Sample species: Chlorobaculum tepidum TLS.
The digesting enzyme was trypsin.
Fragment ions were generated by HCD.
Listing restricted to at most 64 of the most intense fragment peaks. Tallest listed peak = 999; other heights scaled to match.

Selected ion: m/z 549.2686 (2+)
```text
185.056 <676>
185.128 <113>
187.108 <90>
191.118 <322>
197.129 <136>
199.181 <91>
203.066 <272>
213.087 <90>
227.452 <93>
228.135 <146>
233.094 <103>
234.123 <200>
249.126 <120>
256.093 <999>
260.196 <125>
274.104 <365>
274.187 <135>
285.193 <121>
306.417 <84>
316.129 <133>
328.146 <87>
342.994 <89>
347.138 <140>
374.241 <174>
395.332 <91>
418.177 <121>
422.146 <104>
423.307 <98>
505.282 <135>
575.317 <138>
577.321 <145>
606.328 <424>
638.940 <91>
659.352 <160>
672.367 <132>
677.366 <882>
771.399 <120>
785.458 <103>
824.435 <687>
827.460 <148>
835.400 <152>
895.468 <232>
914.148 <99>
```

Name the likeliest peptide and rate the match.
DSAFATMNLK - near certain

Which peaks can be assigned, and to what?
b2-H2O 185.056
b2 203.066
NL internal 228.135
TM internal 233.094
b3-H2O 256.093
y2 260.196
b3 274.104
TMN internal 347.138
y3 374.241
ATMN internal 418.177
y4 505.282
y5 606.328
y6-H2O 659.352
y6 677.366
y7 824.435
y8 895.468

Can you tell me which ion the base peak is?
Peak m/z 256.093 -> b3-H2O: the first 3 residues (DSA), charge 1+ after loss of water.

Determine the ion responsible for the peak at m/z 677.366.
That's y6 at m/z 677.366, in other words the last 6 residues (ATMNLK), charge 1+.

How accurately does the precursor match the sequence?
Calc. m/z 549.2684, error +0.3 ppm.